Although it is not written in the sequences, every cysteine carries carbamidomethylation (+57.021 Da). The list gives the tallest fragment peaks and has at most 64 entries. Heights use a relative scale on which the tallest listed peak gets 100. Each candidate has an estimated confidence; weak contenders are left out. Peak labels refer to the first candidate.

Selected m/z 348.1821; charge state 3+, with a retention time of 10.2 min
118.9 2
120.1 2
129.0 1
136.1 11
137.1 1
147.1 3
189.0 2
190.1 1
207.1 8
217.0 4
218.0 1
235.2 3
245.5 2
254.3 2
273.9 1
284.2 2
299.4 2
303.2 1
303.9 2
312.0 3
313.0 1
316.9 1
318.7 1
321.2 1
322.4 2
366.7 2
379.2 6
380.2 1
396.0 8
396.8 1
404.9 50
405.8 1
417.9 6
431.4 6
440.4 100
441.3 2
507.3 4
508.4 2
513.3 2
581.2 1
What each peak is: 136.1 (imm(Y)); 207.1 (a2+); 235.2 (b2+); 303.9 (y5++); 379.2 (y3+); 380.2 (y3+ isotope); 396.0 (y7-H2O++); 404.9 (y7++); 440.4 (y8++); 507.3 (y4+); 508.4 (y4+ isotope)
First choice: YADSVKGRF 99%
Modifications: none; Elemental formula: C47H71N13O14; Calculated mass: 1041.5243 Da; Mass error: +0.1 ppm; Matched intensity: 77%; Cleavages seen: 5 of 8; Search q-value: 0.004; Observed mass: 1041.524 Da

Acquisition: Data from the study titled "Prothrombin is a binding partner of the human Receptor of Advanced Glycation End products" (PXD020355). Derived from Homo sapiens. The sample: material: plasma; extract: pull-down eluate, SDS-PAGE gel band, trypsin and chymotrypsin in-gel digest; fraction: gel spot 28. Protein cleavage by chymotrypsin. Spectra from LTQ Orbitrap, fragmentation method CID. Expect fragment mass errors of up to 0.5 m/z.